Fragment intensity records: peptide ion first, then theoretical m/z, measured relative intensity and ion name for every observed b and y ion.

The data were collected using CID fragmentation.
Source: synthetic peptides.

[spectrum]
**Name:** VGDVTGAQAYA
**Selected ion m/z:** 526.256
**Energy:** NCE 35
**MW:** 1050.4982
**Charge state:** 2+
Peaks
* 157.097,2 <b2>
* 253.118,29 <y2>
* 272.124,5 <b3>
* 324.155,30 <y3>
* 371.193,32 <b4>
* 452.214,55 <y4>
* 472.240,100 <b5>
* 580.273,21 <y6>
* 600.299,47 <b7>
* 681.320,41 <y7>
* 728.357,38 <b8>
* 780.389,9 <y8>
* 799.394,80 <b9>
* 895.416,4 <y9>
* 952.437,2 <y10>
* 962.458,30 <b10>

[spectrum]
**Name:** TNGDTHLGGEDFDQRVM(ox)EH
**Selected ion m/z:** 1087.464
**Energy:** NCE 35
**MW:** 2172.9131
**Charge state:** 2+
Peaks
* 427.194,1 <b9^2>
* 432.155,2 <y3>
* 531.223,4 <y4>
* 549.228,1 <b11^2>
* 626.253,11 <b6>
* 661.278,2 <y10^2>
* 687.324,3 <y5>
* 689.788,1 <y11^2>
* 718.299,1 <y12^2>
* 739.337,30 <b7>
* 744.305,1 <b14^2>
* 774.841,4 <y13^2>
* 796.358,8 <b8>
* 815.383,70 <y6>
* 843.370,8 <y14^2>
* 853.380,6 <b9>
* 871.890,5 <b16^2>
* 893.894,84 <y15^2>
* 930.410,6 <y7>
* 945.408,16 <b17^2>
* 979.919,23 <y17^2>
* 982.422,22 <b10>
* 1009.929,54 <b18^2>
* 1077.478,21 <y8>
* 1097.449,23 <b11>
* 1192.505,11 <y9>
* 1244.518,6 <b12>
* 1321.548,1 <y10>
* 1359.545,100 <b13>
* 1378.569,9 <y11>
* 1435.591,43 <y12>
* 1487.603,3 <b14>
* 1548.675,16 <y13>
* 1643.704,6 <b15>
* 1685.734,1 <y14>
* 1742.773,5 <b16>
* 1786.781,1 <y15>
* 1889.808,2 <b17>

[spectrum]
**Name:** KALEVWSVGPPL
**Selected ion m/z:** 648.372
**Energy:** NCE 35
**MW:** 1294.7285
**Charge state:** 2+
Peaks
* 200.139,1 <b2>
* 229.155,19 <y2>
* 313.223,2 <b3>
* 326.207,44 <y3>
* 364.211,1 <b6^2>
* 383.229,52 <y4>
* 442.266,13 <b4>
* 457.261,1 <b8^2>
* 482.297,12 <y5>
* 485.771,1 <b9^2>
* 534.298,5 <b10^2>
* 541.334,75 <b5>
* 569.329,55 <y6>
* 582.824,16 <b11^2>
* 727.414,63 <b6>
* 755.409,80 <y7>
* 814.446,18 <b7>
* 854.477,19 <y8>
* 913.514,100 <b8>
* 970.536,51 <b9>
* 983.520,4 <y9>
* 1067.588,15 <b10>
* 1096.604,2 <y10>
* 1164.641,1 <b11>
* 1167.641,1 <y11>

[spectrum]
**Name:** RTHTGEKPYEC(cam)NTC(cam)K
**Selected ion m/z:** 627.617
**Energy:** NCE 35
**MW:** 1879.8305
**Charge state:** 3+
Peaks
* 258.156,1 <b2>
* 277.146,2 <b5^2>
* 307.143,8 <y2>
* 341.636,5 <y5^2>
* 341.667,5 <b6^2>
* 395.215,9 <b3>
* 405.714,34 <b7^2>
* 408.191,2 <y3>
* 454.241,13 <b8^2>
* 487.689,3 <y7^2>
* 496.263,10 <b4>
* 522.234,5 <y4>
* 536.215,100 <y8^2>
* 553.284,15 <b5>
* 600.263,40 <y9^2>
* 600.294,40 <b10^2>
* 664.784,9 <y10^2>
* 682.265,66 <y5>
* 682.327,66 <b6>
* 693.295,6 <y11^2>
* 737.331,17 <b12^2>
* 743.819,5 <y12^2>
* 787.854,17 <b13^2>
* 810.422,93 <b7>
* 811.307,58 <y6>
* 812.348,19 <y13^2>
* 862.872,11 <y14^2>
* 867.870,14 <b14^2>
* 974.371,19 <y7>
* 1070.538,1 <b9>
* 1071.423,67 <y8>
* 1199.518,1 <y9>
* 1199.580,1 <b10>
* 1359.611,1 <b11>

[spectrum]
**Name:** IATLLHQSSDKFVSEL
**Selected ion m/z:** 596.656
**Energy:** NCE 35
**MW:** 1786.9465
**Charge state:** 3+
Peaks
* 185.128,3 <b2>
* 261.145,1 <y2>
* 286.176,1 <b3>
* 325.205,1 <b6^2>
* 348.177,4 <y3>
* 361.708,1 <y6^2>
* 389.235,1 <b7^2>
* 399.260,2 <b4>
* 419.221,1 <y7^2>
* 432.751,1 <b8^2>
* 447.245,1 <y4>
* 476.267,1 <b9^2>
* 506.253,1 <y9^2>
* 512.344,1 <b5>
* 533.780,2 <b10^2>
* 570.283,4 <y10^2>
* 594.313,1 <y5>
* 638.812,4 <y11^2>
* 649.403,1 <b6>
* 671.362,3 <b12^2>
* 695.354,9 <y12^2>
* 720.896,21 <b13^2>
* 722.408,5 <y6>
* 751.896,8 <y13^2>
* 764.412,14 <b14^2>
* 777.462,1 <b7>
* 802.420,100 <y14^2>
* 828.933,100 <b15^2>
* 837.938,11 <y15^2>
* 864.494,1 <b8>
* 924.467,2 <y8>
* 951.526,1 <b9>
* 1011.499,1 <y9>
* 1066.553,1 <b10>
* 1139.558,1 <y10>
* 1194.648,1 <b11>
* 1276.617,1 <y11>
* 1341.716,1 <b12>

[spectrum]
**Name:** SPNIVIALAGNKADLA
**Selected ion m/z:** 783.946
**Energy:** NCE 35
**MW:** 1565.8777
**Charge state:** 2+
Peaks
* 299.135,1 <b3>
* 318.166,1 <y3>
* 389.203,1 <y4>
* 412.219,2 <b4>
* 436.745,1 <y9^2>
* 511.287,3 <b5>
* 517.298,1 <y5>
* 578.340,1 <y12^2>
* 589.848,3 <b12^2>
* 624.372,6 <b6>
* 625.367,11 <b13^2>
* 631.341,3 <y6>
* 634.882,1 <y13^2>
* 682.880,100 <b14^2>
* 688.362,15 <y7>
* 695.409,7 <b7>
* 739.422,78 <b15^2>
* 759.400,7 <y8>
* 808.493,7 <b8>
* 872.484,3 <y9>
* 879.530,12 <b9>
* 936.551,2 <b10>
* 943.521,5 <y10>
* 1050.594,1 <b11>
* 1056.605,4 <y11>
* 1155.673,3 <y12>
* 1178.689,2 <b12>
* 1249.726,5 <b13>
* 1268.757,1 <y13>
* 1364.753,12 <b14>
* 1382.800,1 <y14>

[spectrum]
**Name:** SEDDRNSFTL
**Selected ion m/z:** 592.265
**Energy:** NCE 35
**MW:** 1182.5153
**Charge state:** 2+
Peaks
* 217.082,7 <b2>
* 233.150,34 <y2>
* 302.122,1 <b5^2>
* 332.109,29 <b3>
* 359.144,1 <b6^2>
* 369.201,1 <y6^2>
* 380.218,6 <y3>
* 402.660,2 <b7^2>
* 426.714,3 <y7^2>
* 447.136,2 <b4>
* 467.250,6 <y4>
* 476.194,7 <b8^2>
* 484.228,4 <y8^2>
* 526.718,100 <b9^2>
* 548.749,1 <y9^2>
* 581.293,2 <y5>
* 603.237,6 <b5>
* 717.280,3 <b6>
* 737.394,2 <y6>
* 804.312,14 <b7>
* 852.421,4 <y7>
* 951.380,74 <b8>
* 967.448,20 <y8>
* 1052.428,11 <b9>

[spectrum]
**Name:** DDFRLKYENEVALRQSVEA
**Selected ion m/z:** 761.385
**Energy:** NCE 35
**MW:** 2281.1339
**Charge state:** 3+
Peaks
* 219.098,1 <y2>
* 231.061,1 <b2>
* 318.166,2 <y3>
* 324.161,2 <b5^2>
* 345.182,1 <y6^2>
* 378.130,1 <b3>
* 388.208,1 <b6^2>
* 405.198,3 <y4>
* 437.243,2 <y8^2>
* 469.740,5 <b7^2>
* 533.257,4 <y5>
* 534.231,12 <b4>
* 534.261,12 <b8^2>
* 591.283,8 <b9^2>
* 608.320,4 <y11^2>
* 647.315,27 <b5>
* 655.804,49 <b10^2>
* 689.358,33 <y6>
* 705.338,21 <b11^2>
* 740.857,18 <b12^2>
* 754.373,2 <y13^2>
* 775.410,9 <b6>
* 797.399,6 <b13^2>
* 802.442,22 <y7>
* 818.420,5 <y14^2>
* 873.479,42 <y8>
* 875.450,21 <b14^2>
* 938.473,6 <b7>
* 939.479,10 <b15^2>
* 972.547,20 <y9>
* 982.995,23 <b16^2>
* 1026.547,5 <y17^2>
* 1032.529,100 <b17^2>
* 1067.516,5 <b8>
* 1084.061,2 <y18^2>
* 1097.050,7 <b18^2>
* 1101.590,4 <y10>
* 1181.559,1 <b9>
* 1215.633,4 <y11>
* 1310.601,1 <b10>
* 1344.675,1 <y12>
* 1409.670,1 <b11>
* 1480.707,1 <b12>

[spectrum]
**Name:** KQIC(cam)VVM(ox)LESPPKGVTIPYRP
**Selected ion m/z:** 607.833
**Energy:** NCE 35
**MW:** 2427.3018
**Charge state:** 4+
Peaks
* 218.121,1 <y3^2>
* 257.161,1 <b2>
* 266.648,26 <y4^2>
* 272.172,1 <y2>
* 315.176,1 <b5^2>
* 323.190,3 <y5^2>
* 344.206,1 <y9^3>
* 364.710,2 <b6^2>
* 370.245,2 <b3>
* 373.713,1 <y6^2>
* 376.557,1 <y10^3>
* 423.248,1 <y7^2>
* 435.235,7 <y3>
* 438.228,9 <b7^2>
* 480.933,4 <y13^3>
* 494.770,7 <b8^2>
* 509.607,2 <b13^3>
* 515.806,2 <y9^2>
* 528.614,3 <b14^3>
* 530.276,4 <b4>
* 532.288,100 <y4>
* 559.291,29 <b9^2>
* 561.637,6 <b15^3>
* 564.332,7 <y10^2>
* 595.320,21 <b16^3>
* 600.662,1 <y16^3>
* 612.859,6 <y11^2>
* 629.344,7 <b5>
* 633.685,23 <y17^3>
* 645.372,5 <y5>
* 651.333,1 <b11^2>
* 656.375,27 <y12^2>
* 665.365,3 <b18^3>
* 687.029,4 <y18^3>
* 699.860,2 <b12^2>
* 720.896,16 <y13^2>
* 724.723,6 <y19^3>
* 728.412,12 <b6>
* 746.420,11 <y6>
* 763.907,2 <b13^2>
* 767.410,45 <y20^3>
* 777.438,19 <y14^2>
* 792.418,8 <b14^2>
* 841.952,16 <b15^2>
* 845.488,3 <y7>
* 850.956,5 <y15^2>
* 875.448,5 <b7>
* 892.476,70 <b16^2>
* 900.490,1 <y16^2>
* 902.509,1 <y8>
* 949.018,47 <b17^2>
* 950.024,16 <y17^2>
* 988.532,1 <b8>
* 997.544,1 <b18^2>
* 1030.604,1 <y9>
* 1086.581,1 <y19^2>
* 1117.574,1 <b9>
* 1127.657,1 <y10>
* 1204.606,1 <b10>
* 1301.659,1 <b11>
* 1311.742,1 <y12>
* 1553.869,1 <y14>

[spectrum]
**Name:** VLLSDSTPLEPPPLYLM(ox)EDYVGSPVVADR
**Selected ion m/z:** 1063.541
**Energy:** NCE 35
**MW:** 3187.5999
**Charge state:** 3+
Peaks
* 326.244,1 <b3>
* 361.183,5 <y3>
* 413.276,3 <b4>
* 460.251,8 <y4>
* 528.303,3 <b5>
* 559.320,1 <y5>
* 589.296,1 <y11^2>
* 615.335,2 <b6>
* 653.817,4 <y12^2>
* 656.373,35 <y6>
* 716.383,11 <b7>
* 727.335,3 <y13^2>
* 743.405,22 <y7>
* 783.877,7 <y14^2>
* 800.426,100 <y8>
* 813.435,2 <b8>
* 865.409,2 <y15^2>
* 899.495,30 <y9>
* 921.951,3 <y16^2>
* 926.519,4 <b9>
* 970.477,5 <y17^2>
* 1055.562,15 <b10>
* 1132.051,6 <y20^2>
* 1152.615,3 <b11>
* 1177.585,17 <y11>
* 1249.667,8 <b12>
* 1287.643,6 <y23^2>
* 1306.627,7 <y12>
* 1331.159,3 <y24^2>
* 1346.720,1 <b13>
* 1388.673,3 <y25^2>
* 1432.189,2 <y26^2>
* 1453.663,7 <y13>
* 1459.804,3 <b14>
* 1488.731,1 <y27^2>
* 1545.273,1 <y28^2>
* 1566.747,2 <y14>
* 1622.868,3 <b15>
* 1735.952,2 <b16>
* 1882.987,1 <b17>
* 1939.947,1 <y17>

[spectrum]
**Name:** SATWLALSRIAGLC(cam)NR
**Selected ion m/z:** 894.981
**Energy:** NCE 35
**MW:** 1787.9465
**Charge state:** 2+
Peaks
* 260.124,3 <b3>
* 289.162,9 <y2>
* 446.203,4 <b4>
* 449.193,18 <y3>
* 480.264,8 <y8^2>
* 550.317,3 <b10^2>
* 559.287,12 <b5>
* 562.277,11 <y4>
* 580.322,9 <y10^2>
* 614.346,7 <b12^2>
* 615.840,19 <y11^2>
* 619.298,58 <y5>
* 630.325,29 <b6>
* 672.382,22 <y12^2>
* 690.335,85 <y6>
* 743.409,32 <b7>
* 750.903,73 <b14^2>
* 765.422,30 <y13^2>
* 803.419,88 <y7>
* 815.946,17 <y14^2>
* 830.441,17 <b8>
* 851.464,25 <y15^2>
* 959.520,6 <y8>
* 986.542,100 <b9>
* 1046.552,14 <y9>
* 1099.626,49 <b10>
* 1159.636,8 <y10>
* 1170.663,83 <b11>
* 1227.684,15 <b12>
* 1230.674,7 <y11>
* 1340.769,45 <b13>
* 1343.758,4 <y12>
* 1500.799,13 <b14>
* 1614.842,38 <b15>